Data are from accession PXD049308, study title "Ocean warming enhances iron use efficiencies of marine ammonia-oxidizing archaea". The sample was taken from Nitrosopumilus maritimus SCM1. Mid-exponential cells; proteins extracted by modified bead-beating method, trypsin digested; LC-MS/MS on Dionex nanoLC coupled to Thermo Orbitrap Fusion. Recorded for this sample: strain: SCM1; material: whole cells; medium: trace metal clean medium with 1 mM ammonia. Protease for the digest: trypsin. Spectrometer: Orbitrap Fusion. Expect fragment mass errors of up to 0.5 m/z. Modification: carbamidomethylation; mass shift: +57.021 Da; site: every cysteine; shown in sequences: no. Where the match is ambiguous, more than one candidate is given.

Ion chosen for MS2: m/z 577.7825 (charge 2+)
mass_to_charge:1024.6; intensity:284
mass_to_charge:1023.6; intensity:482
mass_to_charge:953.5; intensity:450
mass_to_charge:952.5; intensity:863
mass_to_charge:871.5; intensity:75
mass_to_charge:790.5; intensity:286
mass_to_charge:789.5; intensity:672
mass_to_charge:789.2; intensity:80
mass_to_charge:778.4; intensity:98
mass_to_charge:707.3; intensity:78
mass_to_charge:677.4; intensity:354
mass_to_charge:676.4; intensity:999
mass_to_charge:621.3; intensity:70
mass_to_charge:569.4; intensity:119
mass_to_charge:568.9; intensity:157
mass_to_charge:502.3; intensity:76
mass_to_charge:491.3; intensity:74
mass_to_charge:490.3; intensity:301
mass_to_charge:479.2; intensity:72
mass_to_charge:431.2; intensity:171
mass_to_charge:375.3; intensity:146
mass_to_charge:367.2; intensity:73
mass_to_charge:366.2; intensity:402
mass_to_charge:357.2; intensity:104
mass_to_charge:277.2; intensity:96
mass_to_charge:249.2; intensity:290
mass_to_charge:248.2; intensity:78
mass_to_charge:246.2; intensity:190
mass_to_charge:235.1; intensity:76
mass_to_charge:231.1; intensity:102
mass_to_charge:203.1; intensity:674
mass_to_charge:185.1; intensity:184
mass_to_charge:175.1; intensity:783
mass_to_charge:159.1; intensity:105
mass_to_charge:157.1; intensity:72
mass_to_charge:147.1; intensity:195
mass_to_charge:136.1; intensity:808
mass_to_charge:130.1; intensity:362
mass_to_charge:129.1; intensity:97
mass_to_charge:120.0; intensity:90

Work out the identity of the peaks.
147.1	y1
246.2	y2
375.3	y3
490.3	y4
676.4	y5
789.5	y6
952.5	y7
1023.6	y8
203.1	b2
366.2	b3
479.2	b4
129.1	y1-18
357.2	y3-18
185.1	b2-18
175.1	a2
568.9	precursor-18^2+
136.1	immonium Y
159.1	immonium W
367.2	b3 13C
491.3	y4 13C
677.4	y5 13C
790.5	y6 13C
953.5	y7 13C
1024.6	y8 13C

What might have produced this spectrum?
- MAYLWDEVK (confidence 99%)

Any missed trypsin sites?
Missed cleavages: none.

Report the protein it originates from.
Phosphate ABC transporter, ATPase subunit (Nmar_0483, A9A193), residues 156 to 164.

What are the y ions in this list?
y1, y2, y3, y4, y5, y6, y7 and y8.